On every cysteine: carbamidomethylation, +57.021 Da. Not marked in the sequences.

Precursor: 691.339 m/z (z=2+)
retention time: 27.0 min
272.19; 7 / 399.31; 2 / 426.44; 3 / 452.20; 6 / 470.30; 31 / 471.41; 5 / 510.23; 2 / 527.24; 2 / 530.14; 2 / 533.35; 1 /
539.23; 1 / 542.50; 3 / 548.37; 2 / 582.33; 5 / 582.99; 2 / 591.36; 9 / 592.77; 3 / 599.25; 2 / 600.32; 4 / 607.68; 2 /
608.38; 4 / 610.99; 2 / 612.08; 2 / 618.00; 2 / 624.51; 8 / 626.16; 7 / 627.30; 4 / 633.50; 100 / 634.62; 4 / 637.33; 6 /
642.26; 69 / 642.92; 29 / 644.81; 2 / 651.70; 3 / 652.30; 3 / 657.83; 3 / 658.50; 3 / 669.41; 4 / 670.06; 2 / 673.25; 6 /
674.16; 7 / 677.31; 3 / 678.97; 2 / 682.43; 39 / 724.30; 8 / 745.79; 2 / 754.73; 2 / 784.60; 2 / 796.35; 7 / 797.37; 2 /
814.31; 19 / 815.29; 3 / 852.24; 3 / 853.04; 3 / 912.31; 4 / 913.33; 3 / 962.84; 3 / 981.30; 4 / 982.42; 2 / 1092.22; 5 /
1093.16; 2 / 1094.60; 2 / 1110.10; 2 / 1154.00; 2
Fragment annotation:
y2	272.19
y4	470.30
y5	637.33
y6	724.30
y9	1094.60
y10++	591.36
b6	658.50
b8	912.31
y4-H2O	452.20
y5-H3PO4	539.23
b8-H3PO4	814.31
precursor-H3PO4++	642.26
precursor-H2O++	682.43
y4 isotope	471.41
b8-H3PO4 isotope	815.29
Best hit: LSSLEKSS[Phospho]PTPR
Reliability: 0.95
Mods: phosphorylation on S8; Molecular formula: C55H97N16O23P; Calculated monoisotopic mass: 1380.6650 Da; Explained intensity: 44%; Protein match: Elongation factor 1-delta (Eef1d, P57776); Position in protein: 112-123; Order taken from the database: L1-S2, L4-K6, P9-T10, P11-R12

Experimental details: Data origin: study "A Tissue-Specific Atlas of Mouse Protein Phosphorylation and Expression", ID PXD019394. Sample organism: Mus musculus. Experimental condition: run type: fraction series; material: testis; extract: phosphopeptides, SCX-IMAC enrichment; fraction: 9. Enzyme used for proteolysis: trypsin. Peptides were fragmented with CID and the spectra were recorded on LTQ Orbitrap. Fragment tolerance: 0.5 m/z.